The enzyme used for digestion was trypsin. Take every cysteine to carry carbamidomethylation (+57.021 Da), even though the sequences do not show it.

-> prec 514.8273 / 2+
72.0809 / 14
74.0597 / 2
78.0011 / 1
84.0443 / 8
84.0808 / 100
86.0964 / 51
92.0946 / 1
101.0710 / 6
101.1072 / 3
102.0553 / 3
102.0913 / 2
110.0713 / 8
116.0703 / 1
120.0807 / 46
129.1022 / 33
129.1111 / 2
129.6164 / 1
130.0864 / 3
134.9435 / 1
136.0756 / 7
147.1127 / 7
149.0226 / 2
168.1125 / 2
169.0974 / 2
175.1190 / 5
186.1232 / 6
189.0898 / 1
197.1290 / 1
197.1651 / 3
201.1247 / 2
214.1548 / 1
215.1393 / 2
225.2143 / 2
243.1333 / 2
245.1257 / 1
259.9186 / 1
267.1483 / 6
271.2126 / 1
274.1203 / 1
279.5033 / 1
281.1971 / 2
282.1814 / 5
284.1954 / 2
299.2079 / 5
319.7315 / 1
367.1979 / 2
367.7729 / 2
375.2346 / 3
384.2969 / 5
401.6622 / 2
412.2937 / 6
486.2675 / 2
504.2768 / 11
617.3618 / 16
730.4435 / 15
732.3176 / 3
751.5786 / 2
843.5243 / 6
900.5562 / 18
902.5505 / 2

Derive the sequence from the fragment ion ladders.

Precursor m/z 514.8273 at 2+ works out to 1027.640 Da neutral mass.

y ladder, starting at 19.018 for water plus a proton, read from the C-terminus:
y1 175.1190: +156.1012 = R
y3 375.2346: +200.1156 = possibly L/I + S, or T + V
y4 504.2768: +129.0422 = E
y5 617.3618: +113.0850 = L/I
y6 730.4435: +113.0817 = L/I
y7 843.5243: +113.0808 = L/I
y8 900.5562: +57.0319 = G
Delta (MH+ - last y): 128.09 = K

Here is the b series, read from the N-terminus and starting from a proton (1.007):
b2 186.1232: +185.1159 = possibly G + K
b3 299.2079: +113.0847 = L/I
b4 412.2937: +113.0858 = L/I

From these steps alone: KGLLLE{200.1156}R. L stands for leucine or isoleucine, which have the same mass.

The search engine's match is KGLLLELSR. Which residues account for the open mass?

- LS: calculated 200.116, observed 200.1156
Its calculated mass is 1027.639 Da, and the precursor gives 1027.640.

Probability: 99%
Fragment matches:
84.04	imm E-H2O
84.08	imm K-NH3
86.10	imm L/I
101.11	a1
102.06	imm E
168.11	b2-H2O
169.10	b2-NH3
175.12	y1
186.12	b2
245.13	y2-NH3
271.21	a3
281.20	b3-H2O
282.18	b3-NH3
284.20	int GLL
299.21	b3
375.23	y3
384.30	a4
412.29	b4
486.27	y4-H2O
504.28	y4
617.36	y5
730.44	y6
843.52	y7
900.56	y8